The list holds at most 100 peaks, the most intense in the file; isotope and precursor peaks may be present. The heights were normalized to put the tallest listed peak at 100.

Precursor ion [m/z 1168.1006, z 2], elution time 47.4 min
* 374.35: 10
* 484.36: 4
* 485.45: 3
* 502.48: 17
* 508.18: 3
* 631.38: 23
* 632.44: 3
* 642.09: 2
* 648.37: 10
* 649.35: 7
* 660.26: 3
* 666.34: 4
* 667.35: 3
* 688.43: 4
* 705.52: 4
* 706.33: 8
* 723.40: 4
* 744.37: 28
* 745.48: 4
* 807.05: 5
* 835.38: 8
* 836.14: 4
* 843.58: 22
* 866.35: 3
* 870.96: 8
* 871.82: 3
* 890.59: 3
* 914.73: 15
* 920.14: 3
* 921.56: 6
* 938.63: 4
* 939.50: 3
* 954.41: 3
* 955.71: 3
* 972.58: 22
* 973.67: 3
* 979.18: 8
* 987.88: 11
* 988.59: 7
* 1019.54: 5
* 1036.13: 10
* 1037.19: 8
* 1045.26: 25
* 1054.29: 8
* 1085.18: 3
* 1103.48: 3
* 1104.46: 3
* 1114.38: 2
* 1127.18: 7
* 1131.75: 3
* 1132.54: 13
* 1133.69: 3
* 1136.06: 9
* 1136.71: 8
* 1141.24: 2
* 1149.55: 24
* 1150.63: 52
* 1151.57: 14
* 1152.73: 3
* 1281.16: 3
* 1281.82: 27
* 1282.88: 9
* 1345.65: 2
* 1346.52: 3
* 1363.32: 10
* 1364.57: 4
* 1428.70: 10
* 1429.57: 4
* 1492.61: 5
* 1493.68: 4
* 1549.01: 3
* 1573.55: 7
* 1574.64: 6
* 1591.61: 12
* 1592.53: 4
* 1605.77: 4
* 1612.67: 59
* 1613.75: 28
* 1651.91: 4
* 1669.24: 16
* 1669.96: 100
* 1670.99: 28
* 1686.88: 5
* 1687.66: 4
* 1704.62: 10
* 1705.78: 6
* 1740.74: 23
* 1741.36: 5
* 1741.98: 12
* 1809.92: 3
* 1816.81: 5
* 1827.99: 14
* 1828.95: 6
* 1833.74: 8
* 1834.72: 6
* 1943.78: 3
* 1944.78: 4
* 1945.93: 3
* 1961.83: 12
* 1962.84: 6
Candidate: VFNFSAGPSM(ox)LPVEVLEQAQR
Match probability: 0.99
Elemental formula: C104H163N27O32S
Precursor error: +8.1 ppm
Cleavages seen: 13 of 20
Species: Anaerotignum neopropionicum
Observed mass: 2334.187 Da
Residues the ladder does not order: V1-F2, N3-F4, P8-S9, L11-V13, A19-R21
Fragment annotation:
m/z 374.35: y3
m/z 484.36: y4-H2O
m/z 502.48: y4
m/z 508.18: b4
m/z 631.38: y5
m/z 632.44: y5 13C
m/z 648.37: b6-H2O
m/z 666.34: b6
m/z 667.35: b6 13C
m/z 705.52: b7-H2O
m/z 706.33: b7-NH3
m/z 723.40: b7
m/z 744.37: y6
m/z 745.48: y6 13C
m/z 807.05: y14(2+)
m/z 835.38: y15(2+)
m/z 843.58: y7
m/z 870.96: y16(2+)
m/z 890.59: b9-NH3
m/z 914.73: y17(2+)
m/z 972.58: y8
m/z 973.67: y8 13C
m/z 1036.13: y19-H2O(2+)
m/z 1045.26: y19(2+)
m/z 1149.55: b11-H2O
m/z 1150.63: b11-NH3
m/z 1151.57: b11-NH3 13C
m/z 1281.82: y11
m/z 1282.88: y11 13C
m/z 1345.65: b13-H2O
m/z 1428.70: y12
m/z 1429.57: y12 13C
m/z 1492.61: b14
m/z 1493.68: b14 13C
m/z 1591.61: b15
m/z 1592.53: b15 13C
m/z 1612.67: y14
m/z 1613.75: y14 13C
m/z 1651.91: y15-H2O
m/z 1669.96: y15
m/z 1670.99: y15 13C
m/z 1686.88: b16-H2O
m/z 1740.74: y16
m/z 1809.92: y17-H2O
m/z 1816.81: b17-NH3
m/z 1827.99: y17
m/z 1828.95: y17 13C
m/z 1833.74: b17
m/z 1834.72: b17 13C
m/z 1961.83: b18
m/z 1962.84: b18 13C

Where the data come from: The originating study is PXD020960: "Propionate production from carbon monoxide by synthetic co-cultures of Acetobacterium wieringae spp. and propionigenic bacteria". Species listed for the study: Acetobacterium wieringae and Anaerotignum neopropionicum DSM 3847. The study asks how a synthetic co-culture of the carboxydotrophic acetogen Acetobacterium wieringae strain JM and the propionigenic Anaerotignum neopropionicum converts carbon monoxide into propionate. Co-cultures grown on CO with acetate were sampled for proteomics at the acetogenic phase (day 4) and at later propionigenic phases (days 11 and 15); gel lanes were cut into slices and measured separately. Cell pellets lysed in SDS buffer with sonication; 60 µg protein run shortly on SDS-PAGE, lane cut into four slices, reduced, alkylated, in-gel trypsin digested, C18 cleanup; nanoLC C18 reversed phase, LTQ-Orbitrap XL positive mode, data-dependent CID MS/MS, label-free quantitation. Sample details: strain: Acetobacterium wieringae strain JM + Anaerotignum neopropionicum DSM 3847; material: cell pellet; treatment: carbon monoxide with 20 mM acetate; medium: basal medium with 1 mM formate, 0.1 g/L yeast extract, 20 mM acetate, CO/N2/CO2 (50:30:20) headspace; time: day 15; extract: SDS lysate, in-gel trypsin digest; fraction: gel slice 2. Digestion: trypsin. The data were collected using CID fragmentation. Low-resolution MS/MS; allow 0.5 m/z on fragment masses.